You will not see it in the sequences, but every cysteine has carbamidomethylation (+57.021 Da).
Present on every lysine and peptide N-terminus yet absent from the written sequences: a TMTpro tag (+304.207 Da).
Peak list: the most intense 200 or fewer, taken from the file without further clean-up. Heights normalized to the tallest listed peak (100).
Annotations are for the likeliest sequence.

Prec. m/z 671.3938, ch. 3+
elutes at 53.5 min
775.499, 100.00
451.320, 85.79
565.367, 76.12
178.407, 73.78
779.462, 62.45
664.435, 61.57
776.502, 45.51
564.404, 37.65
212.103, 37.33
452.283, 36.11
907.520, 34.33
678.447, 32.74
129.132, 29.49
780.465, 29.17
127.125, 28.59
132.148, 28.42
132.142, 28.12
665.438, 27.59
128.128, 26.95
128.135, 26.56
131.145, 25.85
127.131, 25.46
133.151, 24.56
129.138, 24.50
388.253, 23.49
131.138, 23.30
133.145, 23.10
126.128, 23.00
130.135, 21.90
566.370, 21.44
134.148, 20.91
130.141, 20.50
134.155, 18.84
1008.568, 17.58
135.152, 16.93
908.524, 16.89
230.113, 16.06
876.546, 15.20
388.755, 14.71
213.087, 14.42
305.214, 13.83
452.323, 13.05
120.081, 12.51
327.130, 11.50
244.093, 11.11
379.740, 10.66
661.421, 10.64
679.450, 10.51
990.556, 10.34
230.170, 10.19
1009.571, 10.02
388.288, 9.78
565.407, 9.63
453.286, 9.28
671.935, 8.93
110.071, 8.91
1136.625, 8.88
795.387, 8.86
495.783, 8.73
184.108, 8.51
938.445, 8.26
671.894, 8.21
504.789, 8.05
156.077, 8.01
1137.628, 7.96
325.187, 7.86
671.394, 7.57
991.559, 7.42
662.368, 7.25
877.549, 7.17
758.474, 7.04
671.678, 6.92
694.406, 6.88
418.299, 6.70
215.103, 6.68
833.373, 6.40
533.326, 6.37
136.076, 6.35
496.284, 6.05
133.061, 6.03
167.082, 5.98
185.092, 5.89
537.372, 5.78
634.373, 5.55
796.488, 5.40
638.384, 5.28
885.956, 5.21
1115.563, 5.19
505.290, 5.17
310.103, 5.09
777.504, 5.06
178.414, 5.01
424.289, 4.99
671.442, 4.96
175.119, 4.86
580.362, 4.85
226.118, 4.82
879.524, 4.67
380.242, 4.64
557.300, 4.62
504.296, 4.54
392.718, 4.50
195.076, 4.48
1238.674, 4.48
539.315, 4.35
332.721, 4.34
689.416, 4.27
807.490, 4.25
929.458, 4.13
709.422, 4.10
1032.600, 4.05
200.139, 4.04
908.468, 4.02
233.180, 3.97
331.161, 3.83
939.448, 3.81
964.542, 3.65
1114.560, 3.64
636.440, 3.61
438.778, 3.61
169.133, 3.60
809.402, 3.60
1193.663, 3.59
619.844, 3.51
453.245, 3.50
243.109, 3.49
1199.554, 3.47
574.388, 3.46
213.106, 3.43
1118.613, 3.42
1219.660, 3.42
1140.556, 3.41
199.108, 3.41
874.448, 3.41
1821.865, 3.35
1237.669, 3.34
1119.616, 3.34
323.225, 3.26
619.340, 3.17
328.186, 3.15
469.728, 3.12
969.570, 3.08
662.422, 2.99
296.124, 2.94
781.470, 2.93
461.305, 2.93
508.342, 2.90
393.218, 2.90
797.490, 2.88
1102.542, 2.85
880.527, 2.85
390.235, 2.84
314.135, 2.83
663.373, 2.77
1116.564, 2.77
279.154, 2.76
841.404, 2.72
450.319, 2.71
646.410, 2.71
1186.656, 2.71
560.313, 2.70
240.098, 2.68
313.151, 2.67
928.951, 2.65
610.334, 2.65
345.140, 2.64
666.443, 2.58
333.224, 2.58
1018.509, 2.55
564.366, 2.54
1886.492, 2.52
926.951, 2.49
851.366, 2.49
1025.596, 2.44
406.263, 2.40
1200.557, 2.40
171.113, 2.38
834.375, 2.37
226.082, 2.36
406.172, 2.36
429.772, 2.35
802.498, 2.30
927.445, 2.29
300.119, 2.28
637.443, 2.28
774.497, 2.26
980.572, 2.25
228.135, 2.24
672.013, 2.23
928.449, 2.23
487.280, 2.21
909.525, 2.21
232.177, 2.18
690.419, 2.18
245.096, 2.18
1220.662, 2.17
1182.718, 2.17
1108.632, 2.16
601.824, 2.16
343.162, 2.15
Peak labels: y1 +K (451.320), y2 +L (564.404), y3 +N (678.447), y4 +P (775.499), y4 2+ (388.253), y5 +T (876.546), y5 2+ (438.778), b1 +F (452.283), b2 +I (565.367), b3 +V (664.435), b4 +D (779.462), b5 +Q (907.520), b6 +T (1008.568), b7 +Q (1136.625), b8 +T (1237.669), y3-NH3 (661.421), y4-NH3 (758.474), y4-NH3 2+ (379.740), y5-H2O 2+ (429.772), b6-H2O (990.556), b7-H2O (1118.613), b8-H2O (1219.660), a1 (424.289), a2 (537.372), a3 (636.440), a5 (879.524), a6 (980.572), a7 (1108.632), parent 3+ (671.394), internal TP-CO (171.113), internal PN-CO (184.108), internal TP (199.108), internal NL-CO (200.139), internal PN (212.103), internal VD (215.103), internal NL (228.135), internal QT (230.113), internal DQ (244.093), internal TPN (313.151), internal PNL (325.187), internal DQT-H2O (327.130), internal IVD (328.186), internal TQT (331.161), internal VDQ (343.162), internal DQT (345.140), imm(F) (120.081), whole tag (305.214), reporter ion (126.128), reporter ion (127.125), reporter ion (127.131), reporter ion (128.128), reporter ion (128.135), reporter ion (129.132), reporter ion (129.138), reporter ion (130.135), reporter ion (130.141), reporter ion (131.138), reporter ion (131.145), reporter ion (132.142), reporter ion (132.148), reporter ion (133.145), reporter ion (133.151), reporter ion (134.148), reporter ion (134.155), reporter ion (135.152), internal PN iso1 (213.106), internal DQ iso1 (245.096), y4-NH3 2+ iso1 (380.242), y4 2+ iso1 (388.755), y1 iso1 (452.323), b1 iso1 (453.286), y2 iso1 (565.407), b2 iso1 (566.370), a3 iso1 (637.443), y3-NH3 iso1 (662.422), b3 iso1 (665.438), b3 iso2 (666.443), y3 iso1 (679.450), y4 iso1 (776.502), y4 iso2 (777.504), b4 iso1 (780.465), b4 iso2 (781.470), y5 iso1 (877.549), a5 iso1 (880.527), b5 iso1 (908.524), b5 iso2 (909.525), b6-H2O iso1 (991.559), b6 iso1 (1009.571), b7-H2O iso1 (1119.616), b7 iso1 (1137.628), b8-H2O iso1 (1220.662), b8 iso1 (1238.674)
Assignment: FIVDQTQTPNLK
Chance of being right: 0.99
Mods: only the fixed ones
Elemental formula: C79[13C]14H152N18[15N]4O26
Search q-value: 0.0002
Protein match: CLIP-associating protein 1 (CLASP1, Q7Z460)
Position in protein: 982-993
Protein's organism: Homo sapiens

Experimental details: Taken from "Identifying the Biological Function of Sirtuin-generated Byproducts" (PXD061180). Source species: Homo sapiens. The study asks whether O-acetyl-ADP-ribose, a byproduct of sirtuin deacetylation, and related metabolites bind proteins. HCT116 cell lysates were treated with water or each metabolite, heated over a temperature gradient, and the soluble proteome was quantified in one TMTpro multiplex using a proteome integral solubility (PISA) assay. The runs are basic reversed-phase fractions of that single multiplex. Conditions of this sample: strain: HCT116; material: cell lysate; extract: soluble fraction after 48-58 °C heat gradient; multiplexed treatments: water control, O-acetyl-ADP-ribose, ADP-ribose, nicotinamide, NAD, AMP (1 mM each). Enzymatic digestion was performed using trypsin. Spectra from Orbitrap Fusion Lumos, fragmentation method HCD.